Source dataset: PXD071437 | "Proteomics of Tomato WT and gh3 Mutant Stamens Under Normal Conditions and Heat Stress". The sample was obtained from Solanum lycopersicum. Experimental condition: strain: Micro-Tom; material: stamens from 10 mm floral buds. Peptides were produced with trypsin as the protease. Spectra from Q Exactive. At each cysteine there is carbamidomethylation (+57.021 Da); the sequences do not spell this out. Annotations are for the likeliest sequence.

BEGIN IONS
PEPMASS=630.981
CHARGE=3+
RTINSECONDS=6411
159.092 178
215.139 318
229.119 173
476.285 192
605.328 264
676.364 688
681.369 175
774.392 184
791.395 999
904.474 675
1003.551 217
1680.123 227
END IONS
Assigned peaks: y4 (476.285) | y5 (605.328) | y6 (676.364) | y7 (791.395) | y8 (904.474) | y9 (1003.551) | a2 (215.139) | internal EV (229.119) | immonium W (159.092)
Call: EIAWMQEVLDAETSLR
Estimated probability: 90%
Modified residues: none; Elemental formula: C82H131N21O28S; Calculated monoisotopic mass: 1889.9193 Da; Bond coverage: 6 of 15; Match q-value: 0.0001; Species: Solanum lycopersicum; Order taken from the database: E1-E7, T13-R16